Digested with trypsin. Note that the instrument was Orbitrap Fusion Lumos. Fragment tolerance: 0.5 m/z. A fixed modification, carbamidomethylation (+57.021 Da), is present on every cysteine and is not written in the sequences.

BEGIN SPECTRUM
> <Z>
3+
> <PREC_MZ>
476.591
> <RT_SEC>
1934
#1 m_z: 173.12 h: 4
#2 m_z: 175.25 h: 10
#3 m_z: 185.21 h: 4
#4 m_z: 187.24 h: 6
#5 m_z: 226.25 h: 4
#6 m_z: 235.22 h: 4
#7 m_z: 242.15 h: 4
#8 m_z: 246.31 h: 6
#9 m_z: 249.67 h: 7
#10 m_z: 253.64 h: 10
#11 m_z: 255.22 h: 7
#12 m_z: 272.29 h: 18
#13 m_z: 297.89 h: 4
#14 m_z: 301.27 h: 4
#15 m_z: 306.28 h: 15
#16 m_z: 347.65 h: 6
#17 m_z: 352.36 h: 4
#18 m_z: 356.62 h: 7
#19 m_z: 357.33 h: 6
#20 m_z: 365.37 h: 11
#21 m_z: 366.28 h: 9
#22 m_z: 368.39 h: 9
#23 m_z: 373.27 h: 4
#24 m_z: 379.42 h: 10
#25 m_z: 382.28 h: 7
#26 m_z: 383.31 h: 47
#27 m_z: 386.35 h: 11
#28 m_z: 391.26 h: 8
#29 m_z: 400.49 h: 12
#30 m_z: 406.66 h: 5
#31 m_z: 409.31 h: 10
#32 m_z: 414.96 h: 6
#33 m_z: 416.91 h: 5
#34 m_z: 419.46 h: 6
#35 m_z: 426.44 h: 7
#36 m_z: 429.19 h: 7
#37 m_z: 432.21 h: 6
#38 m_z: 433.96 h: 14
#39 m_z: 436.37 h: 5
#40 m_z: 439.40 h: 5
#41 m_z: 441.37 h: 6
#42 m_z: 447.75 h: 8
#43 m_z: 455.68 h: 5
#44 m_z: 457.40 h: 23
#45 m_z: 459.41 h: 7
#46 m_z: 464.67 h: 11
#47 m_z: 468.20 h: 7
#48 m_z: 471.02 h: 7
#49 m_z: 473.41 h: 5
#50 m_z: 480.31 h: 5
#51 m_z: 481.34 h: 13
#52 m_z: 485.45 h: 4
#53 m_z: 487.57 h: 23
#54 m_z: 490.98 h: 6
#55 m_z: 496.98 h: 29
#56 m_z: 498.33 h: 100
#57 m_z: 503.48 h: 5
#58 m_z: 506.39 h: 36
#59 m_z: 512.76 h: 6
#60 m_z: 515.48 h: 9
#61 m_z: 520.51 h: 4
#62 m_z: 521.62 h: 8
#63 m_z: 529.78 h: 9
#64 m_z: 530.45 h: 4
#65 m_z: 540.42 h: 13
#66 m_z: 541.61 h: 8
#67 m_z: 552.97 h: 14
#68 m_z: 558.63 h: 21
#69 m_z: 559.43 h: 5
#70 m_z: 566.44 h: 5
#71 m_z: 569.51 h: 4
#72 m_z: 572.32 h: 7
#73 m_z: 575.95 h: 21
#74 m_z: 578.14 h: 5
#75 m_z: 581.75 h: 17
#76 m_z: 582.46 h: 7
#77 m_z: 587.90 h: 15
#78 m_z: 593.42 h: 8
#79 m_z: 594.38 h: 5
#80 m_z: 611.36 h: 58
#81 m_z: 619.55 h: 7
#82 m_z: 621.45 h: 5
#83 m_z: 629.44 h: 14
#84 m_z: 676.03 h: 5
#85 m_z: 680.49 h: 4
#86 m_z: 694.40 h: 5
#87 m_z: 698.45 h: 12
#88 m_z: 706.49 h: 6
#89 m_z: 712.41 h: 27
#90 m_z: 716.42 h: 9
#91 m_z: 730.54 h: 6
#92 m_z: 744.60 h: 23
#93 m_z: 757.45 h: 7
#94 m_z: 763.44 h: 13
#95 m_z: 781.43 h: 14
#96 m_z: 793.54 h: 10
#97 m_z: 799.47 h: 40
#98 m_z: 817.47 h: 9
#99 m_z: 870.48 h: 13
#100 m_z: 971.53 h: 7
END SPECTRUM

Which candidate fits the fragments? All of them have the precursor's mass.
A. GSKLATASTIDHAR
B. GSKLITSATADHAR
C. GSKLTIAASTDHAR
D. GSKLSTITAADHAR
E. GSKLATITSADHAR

The answer is GSKLATASTIDHAR, option A.

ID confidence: 99%
Identified fragments:
y(1) +R 175.25
y(2) +A 246.31
y(3) +H 383.31
y(4) +D 498.33
y(5) +I 611.36
y(6) +T 712.41
y(7) +S 799.47
y(8) +A 870.48
y(9) +T 971.53
b(4) 386.35
b(7) +ATA 629.44
b(8) +S 716.42
b(9) +T 817.47
b(9)++ 409.31
y(4)-H2O 480.31
y(5)-H2O 593.42
y(6)-H2O 694.40
y(7)-H2O 781.43
b(3)-H2O 255.22
b(4)-H2O 368.39
b(6)-H2O 540.42
b(8)-H2O 698.45
y(5)++ or b(7)-H2O++ 306.28
y(7)++ or b(9)-H2O++ 400.49